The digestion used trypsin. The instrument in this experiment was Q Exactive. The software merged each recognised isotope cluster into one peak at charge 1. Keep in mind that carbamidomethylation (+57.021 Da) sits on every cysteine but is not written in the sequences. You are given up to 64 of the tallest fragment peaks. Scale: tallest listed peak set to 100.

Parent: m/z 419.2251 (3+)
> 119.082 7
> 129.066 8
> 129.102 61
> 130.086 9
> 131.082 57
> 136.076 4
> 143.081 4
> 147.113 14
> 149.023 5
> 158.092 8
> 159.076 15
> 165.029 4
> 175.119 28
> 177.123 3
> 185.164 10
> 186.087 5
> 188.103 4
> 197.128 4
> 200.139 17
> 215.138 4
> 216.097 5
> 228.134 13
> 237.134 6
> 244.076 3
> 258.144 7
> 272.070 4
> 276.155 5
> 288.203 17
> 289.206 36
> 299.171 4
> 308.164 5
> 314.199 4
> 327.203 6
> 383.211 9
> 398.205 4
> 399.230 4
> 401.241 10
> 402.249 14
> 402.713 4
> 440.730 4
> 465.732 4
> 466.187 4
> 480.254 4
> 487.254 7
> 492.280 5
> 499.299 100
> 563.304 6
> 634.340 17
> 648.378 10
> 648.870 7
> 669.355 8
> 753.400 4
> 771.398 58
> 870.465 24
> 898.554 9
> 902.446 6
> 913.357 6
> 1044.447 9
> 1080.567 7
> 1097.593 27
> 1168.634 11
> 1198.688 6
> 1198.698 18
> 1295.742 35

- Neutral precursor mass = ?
  1254.653 Da, from (m/z − 1.00728) × 3.

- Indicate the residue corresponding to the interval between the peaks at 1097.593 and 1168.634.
  It works out to 71.041, which fits alanine (A) (residue mass 71.037).

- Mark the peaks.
  129.102 is y1-H2O, 130.086 is y1-NH3, 131.082 is a2, 147.113 is y1, 159.076 is b2, 258.144 is y2-H2O, 276.155 is y2, 299.171 is internal-ANL, 327.203 is internal-NLV, 492.280 is y9++, 563.304 is y5, 634.340 is y6, 771.398 is y7, 870.465 is y8, 1080.567 is y10-NH3, 1097.593 is y10, 1168.634 is y11

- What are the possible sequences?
  1) SANLVHATSVEK | 99%